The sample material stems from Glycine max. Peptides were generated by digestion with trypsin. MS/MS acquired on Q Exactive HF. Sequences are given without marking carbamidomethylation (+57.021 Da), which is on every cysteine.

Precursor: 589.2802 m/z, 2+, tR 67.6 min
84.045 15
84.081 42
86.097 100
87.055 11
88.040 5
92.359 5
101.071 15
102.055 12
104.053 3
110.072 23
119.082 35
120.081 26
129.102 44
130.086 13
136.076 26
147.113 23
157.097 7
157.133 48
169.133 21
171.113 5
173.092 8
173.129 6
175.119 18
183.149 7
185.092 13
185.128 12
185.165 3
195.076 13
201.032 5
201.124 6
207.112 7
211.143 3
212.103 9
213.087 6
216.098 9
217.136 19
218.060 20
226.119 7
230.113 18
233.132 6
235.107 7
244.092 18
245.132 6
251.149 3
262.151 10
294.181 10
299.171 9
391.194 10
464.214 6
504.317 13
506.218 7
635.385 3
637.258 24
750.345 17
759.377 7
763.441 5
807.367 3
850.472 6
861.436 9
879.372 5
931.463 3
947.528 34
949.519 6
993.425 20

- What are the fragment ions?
  y1 at 175.119 | y2 at 262.151 | y3 at 391.194 | y4 at 506.218 | y5 at 637.258 | y6 at 750.345 | y7 at 879.372 | y8 at 993.425 | b2 at 185.128 | b3 at 299.171 | a2 at 157.133 | immonium E-H2O at 84.045 | immonium L/I at 86.097 | immonium N at 87.055 | immonium D at 88.040 | immonium E at 102.055 | immonium M at 104.053

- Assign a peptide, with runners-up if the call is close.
  1. AINELMDESR 0.99

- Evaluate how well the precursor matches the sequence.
  The theoretical m/z is 589.2795, which gives an error of +1.2 ppm.

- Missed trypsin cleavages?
  None were missed.